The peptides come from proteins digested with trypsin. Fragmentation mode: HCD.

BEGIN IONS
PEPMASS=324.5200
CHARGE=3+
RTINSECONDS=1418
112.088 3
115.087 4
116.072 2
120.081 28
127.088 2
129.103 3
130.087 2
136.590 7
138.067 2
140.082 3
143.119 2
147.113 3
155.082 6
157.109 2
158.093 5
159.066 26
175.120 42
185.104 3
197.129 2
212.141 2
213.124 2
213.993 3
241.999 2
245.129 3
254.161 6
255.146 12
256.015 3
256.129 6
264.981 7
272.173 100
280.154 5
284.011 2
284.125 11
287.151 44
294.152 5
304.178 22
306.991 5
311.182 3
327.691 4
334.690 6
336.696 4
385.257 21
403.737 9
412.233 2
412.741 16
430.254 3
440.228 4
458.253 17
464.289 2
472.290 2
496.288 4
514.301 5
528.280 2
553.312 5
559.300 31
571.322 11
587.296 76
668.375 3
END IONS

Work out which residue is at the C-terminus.
That is arginine (R).

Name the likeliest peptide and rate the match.
FRPGELPR (confidence 0.99)

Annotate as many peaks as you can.
175.120 [y1]; 272.173 [y2]; 136.590 [y2^2]; 385.257 [y3]; 514.301 [y4]; 571.322 [y5]; 668.375 [y6]; 334.690 [y6^2]; 412.741 [y7^2]; 304.178 [b2]; 458.253 [b4]; 587.296 [b5]; 294.152 [b5^2]; 157.109 [y1-H2O]; 158.093 [y1-NH3]; 254.161 [y2-H2O]; 255.146 [y2-NH3]; 496.288 [y4-H2O]; 553.312 [y5-H2O]; 403.737 [y7-H2O^2]; 287.151 [b2-NH3]; 430.254 [a4]; 559.300 [a5]; 127.088 [internal-PG-CO]; 155.082 [internal-PG]; 284.125 [internal-PGE]; 311.182 [internal-RPG]; 440.228 [internal-RPGE]; 112.088 [imm(R-NH3)]; 120.081 [imm(F)]